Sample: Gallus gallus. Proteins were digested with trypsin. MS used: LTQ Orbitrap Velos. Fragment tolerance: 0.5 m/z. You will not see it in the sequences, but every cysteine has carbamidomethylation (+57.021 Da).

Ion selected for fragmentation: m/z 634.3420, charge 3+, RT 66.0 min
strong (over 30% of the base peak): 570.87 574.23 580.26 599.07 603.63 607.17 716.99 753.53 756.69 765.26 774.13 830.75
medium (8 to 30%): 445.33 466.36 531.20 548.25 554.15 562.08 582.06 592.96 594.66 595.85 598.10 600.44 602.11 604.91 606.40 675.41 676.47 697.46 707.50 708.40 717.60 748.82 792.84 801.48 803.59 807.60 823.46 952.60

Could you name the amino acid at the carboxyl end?
Lysine (K).

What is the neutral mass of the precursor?
First m/z − 1.00728, then × 3: 1900.004 Da.

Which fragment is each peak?
ion	m/z
y4	445.33
y5 +E	574.23
y6 +T	675.41
y7 +Q	803.59
y8²⁺ +K	466.36
y9²⁺ +E	531.20
y10²⁺ +V	580.26
y12²⁺ +SW	716.99
y13²⁺ +N	774.13
y14²⁺ +I	830.75
y14³⁺	554.15
b7-H2O	823.46

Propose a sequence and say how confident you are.
QLINSWVEKQTEGQIK, near certain

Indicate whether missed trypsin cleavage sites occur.
The missed-cleavage count is 1, with no cut after K9.

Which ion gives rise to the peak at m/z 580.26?
m/z 580.26 is due to y10²⁺, that is, the last 10 residues (VEKQTEGQIK), charge 2+.

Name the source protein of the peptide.
Ovalbumin-related protein X (SERPINB14C) (OVALX, A0A8V0YAS0), residues 203 to 218.